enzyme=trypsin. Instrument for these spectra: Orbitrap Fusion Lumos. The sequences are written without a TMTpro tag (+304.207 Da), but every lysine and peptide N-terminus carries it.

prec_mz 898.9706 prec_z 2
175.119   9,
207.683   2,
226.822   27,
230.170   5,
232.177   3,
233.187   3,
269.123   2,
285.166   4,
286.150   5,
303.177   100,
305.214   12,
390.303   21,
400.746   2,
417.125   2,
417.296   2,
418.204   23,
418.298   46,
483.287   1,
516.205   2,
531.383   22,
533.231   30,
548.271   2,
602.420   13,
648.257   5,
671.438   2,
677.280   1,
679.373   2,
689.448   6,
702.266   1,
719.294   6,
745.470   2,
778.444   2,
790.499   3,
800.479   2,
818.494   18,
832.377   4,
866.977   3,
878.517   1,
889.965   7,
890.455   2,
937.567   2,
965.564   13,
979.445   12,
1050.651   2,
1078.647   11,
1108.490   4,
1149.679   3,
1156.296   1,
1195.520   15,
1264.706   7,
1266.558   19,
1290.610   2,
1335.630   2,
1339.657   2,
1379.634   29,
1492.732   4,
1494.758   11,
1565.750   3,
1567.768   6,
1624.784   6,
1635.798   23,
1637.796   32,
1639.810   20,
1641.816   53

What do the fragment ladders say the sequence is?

The precursor appears at m/z 898.9706 with charge 2+; its neutral mass is 1795.927 Da.

Reading the y ions from the C-terminus, with water plus a proton (19.018) as the start:
y1 175.119: +156.101 = R
y2 303.177: +128.058 = Q
y3 418.204: +115.027 = D
y4 533.231: +115.027 = D
y5 648.257: +115.026 = D
y6 719.294: +71.037 = A
y7 832.377: +113.083 = L/I
y8 979.445: +147.068 = F
y9 1108.490: +129.045 = E
y10 1195.520: +87.030 = S
y11 1266.558: +71.038 = A
y12 1379.634: +113.076 = L/I
How far from the last y ion to MH+? 417.30 = L/I with the terminal +304.21

b ions: N-terminus first, starting mass one proton (1.007):
b1 418.298: +417.291 = L/I with the terminal +304.21
b2 531.383: +113.085 = L/I
b3 602.420: +71.037 = A
b4 689.448: +87.028 = S
b5 818.494: +129.046 = E
b6 965.564: +147.070 = F
b7 1078.647: +113.083 = L/I
b8 1149.679: +71.032 = A
b9 1264.706: +115.027 = D
b11 1494.758: +230.052 = maybe D + D
MH+ minus water minus the last b ion: 284.17 = maybe Q + R; order not shown

The peptide IIASEFLADDDQR is the match, with a theoretical mass of 1795.928 Da. Note that the steps do not separate L from I.

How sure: confident
Peak assignments: 175.119 y1, 285.166 y2-H2O, 286.150 y2-NH3, 303.177 y2, 305.214 whole tag, 390.303 a1, 417.125 internal ADDD, 418.204 y3, 418.298 b1, 516.205 y4-NH3, 531.383 b2, 533.231 y4, 602.420 b3, 648.257 y5, 671.438 b4-H2O, 689.448 b4, 702.266 y6-NH3, 719.294 y6, 790.499 a5, 800.479 b5-H2O, 818.494 b5, 832.377 y7, 889.965 precursor-H2O++, 890.455 precursor-NH3++, 937.567 a6, 965.564 b6, 979.445 y8, 1050.651 a7, 1078.647 b7, 1108.490 y9, 1149.679 b8, 1195.520 y10, 1264.706 b9, 1266.558 y11, 1379.634 y12, 1494.758 b11